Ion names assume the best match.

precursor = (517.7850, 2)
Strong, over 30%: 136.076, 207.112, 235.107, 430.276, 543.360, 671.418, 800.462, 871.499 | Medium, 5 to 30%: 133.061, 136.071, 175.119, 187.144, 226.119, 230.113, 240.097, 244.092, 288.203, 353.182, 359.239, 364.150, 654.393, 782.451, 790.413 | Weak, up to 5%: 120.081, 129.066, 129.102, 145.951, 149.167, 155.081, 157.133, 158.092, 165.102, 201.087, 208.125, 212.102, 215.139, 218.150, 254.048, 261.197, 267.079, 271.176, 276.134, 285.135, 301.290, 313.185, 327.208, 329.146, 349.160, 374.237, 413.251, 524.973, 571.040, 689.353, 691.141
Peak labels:
  136.076 immonium Y
  158.092 y1-NH3+
  175.119 y1+
  201.087 int(AE)
  207.112 a2+
  235.107 b2+
  271.176 y2-NH3+
  288.203 y2+
  313.185 int(QLA)
  329.146 int(AEQ)
  359.239 y3+
  364.150 b3+
  413.251 y4-NH3+
  430.276 y4+
  543.360 y5+
  654.393 y6-NH3+
  671.418 y6+
  782.451 y7-H2O+
  800.462 y7+
  871.499 y8+
Match: YAEQLAALR [99%]
Molecular formula: C46H75N13O14
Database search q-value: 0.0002
Protein match: Coiled coil domain-containing protein (THSYN_14070, A0A2K8U8M2)
Location: 40-48
Precursor neutral mass: 1033.555 Da
Stretches of unproven order: none

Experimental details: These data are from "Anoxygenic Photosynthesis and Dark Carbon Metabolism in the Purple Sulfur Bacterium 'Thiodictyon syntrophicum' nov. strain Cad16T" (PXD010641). The material is from Candidatus Thiodictyon syntrophicum str. Cad16. The sample: strain: Cad16T; genome: GCA_002813775.1; material: cells from in situ dialysis bag culture; medium: autotrophic Pfennig's medium II; setting: Lake Cadagno chemocline, in situ. Proteolytic enzyme: trypsin. Instrument = Q Exactive; fragmentation = HCD.